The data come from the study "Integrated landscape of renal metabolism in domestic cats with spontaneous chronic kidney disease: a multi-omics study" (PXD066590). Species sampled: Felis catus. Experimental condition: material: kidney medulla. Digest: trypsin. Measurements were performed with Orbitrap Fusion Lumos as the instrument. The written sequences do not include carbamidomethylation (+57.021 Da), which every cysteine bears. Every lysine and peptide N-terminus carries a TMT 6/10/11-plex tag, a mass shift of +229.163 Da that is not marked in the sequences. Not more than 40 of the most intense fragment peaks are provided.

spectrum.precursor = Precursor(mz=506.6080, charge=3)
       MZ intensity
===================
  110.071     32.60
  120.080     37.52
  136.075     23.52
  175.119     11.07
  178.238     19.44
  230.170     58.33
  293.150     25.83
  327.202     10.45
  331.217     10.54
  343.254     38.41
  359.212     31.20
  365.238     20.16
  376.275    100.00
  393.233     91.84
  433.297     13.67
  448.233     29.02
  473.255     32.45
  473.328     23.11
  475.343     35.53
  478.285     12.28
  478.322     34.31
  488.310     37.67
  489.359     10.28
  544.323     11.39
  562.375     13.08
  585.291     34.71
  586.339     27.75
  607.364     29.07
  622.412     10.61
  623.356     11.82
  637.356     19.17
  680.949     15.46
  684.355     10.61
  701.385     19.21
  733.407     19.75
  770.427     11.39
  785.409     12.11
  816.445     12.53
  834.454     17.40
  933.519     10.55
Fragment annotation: imm(H) = 110.071; imm(F) = 120.080; y1 = 175.119; whole tag = 230.170; y5^2 = 293.150; y4 = 448.233; b2 = 473.255; y5 = 585.291; b3 = 586.339; y6 = 684.355; b4 = 733.407; y7 = 785.409; b5-H2O = 816.445; b5 = 834.454; b6 = 933.519
Match: QDLFTVHMAAR
Conf.: 99%
Measured neutral mass: 1516.802 Da | Order taken from the database: Q1-D2, M8-A10